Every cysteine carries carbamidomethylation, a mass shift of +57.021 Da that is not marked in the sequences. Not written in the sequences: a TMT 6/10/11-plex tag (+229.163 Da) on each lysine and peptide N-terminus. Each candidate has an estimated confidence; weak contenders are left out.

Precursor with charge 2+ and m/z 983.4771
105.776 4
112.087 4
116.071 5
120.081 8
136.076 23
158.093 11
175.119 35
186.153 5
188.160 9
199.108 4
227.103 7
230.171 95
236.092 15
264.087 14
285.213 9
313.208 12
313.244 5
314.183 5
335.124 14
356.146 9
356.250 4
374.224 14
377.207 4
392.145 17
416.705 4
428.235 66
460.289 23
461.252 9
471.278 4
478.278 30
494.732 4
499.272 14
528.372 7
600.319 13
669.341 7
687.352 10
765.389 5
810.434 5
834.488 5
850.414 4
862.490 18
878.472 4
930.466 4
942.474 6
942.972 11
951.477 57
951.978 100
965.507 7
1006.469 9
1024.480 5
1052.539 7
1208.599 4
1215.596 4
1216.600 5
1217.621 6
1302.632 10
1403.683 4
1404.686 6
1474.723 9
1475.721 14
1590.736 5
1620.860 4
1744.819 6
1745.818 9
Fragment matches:
- y1 +R, 175.119
- y4 +FGV, 478.278
- y7 +ASE, 765.389
- y8 +I, 878.472
- y9 +S, 965.507
- y10 +S, 1052.539
- y11 +Y, 1215.596
- y12 +S, 1302.632
- y13 +T, 1403.683
- y14 +A, 1474.723
- b1 +M(ox), 377.207
- y1-17, 158.093
- y3-17, 314.183
- y4-17, 461.252
- b2-64, 428.235
- b3-64, 499.272
- b4-64, 600.319
- b5-64, 687.352
- b6-64, 850.414
- b8-64, 1024.480
- b10-64, 1208.599
- precursor-64^2+, 951.477
- immonium R-17, 112.087
- immonium F, 120.081
- immonium Y, 136.076
- intact tag, 230.171
- precursor-64^2+ isotope, 951.978
- y11 isotope, 1216.600
- y13 isotope, 1404.686
- y14 isotope, 1475.721
Best match: M(ox)DATSYSSIASEFGVR, probability 99%
Molecular formula: C81[13C]4H133N20[15N]O30S
Calculated mass: 1964.9352 Da
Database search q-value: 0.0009
Species: Mus musculus
Measured neutral mass: 1964.940 Da
Residues whose order the peaks leave open: A10-E12, F13-V15

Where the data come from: Species: Mus musculus. Sample conditions: strain: C57BL/6 background; material: tibialis anterior muscle; health: mixed: healthy and Duchenne muscular dystrophy models; multiplexed genotypes: wild type, mdx, mdx52 (3 mice each); fraction: IEF fraction 32. Proteins were cut into peptides with trypsin. Instrument: Q Exactive; fragmentation: HCD.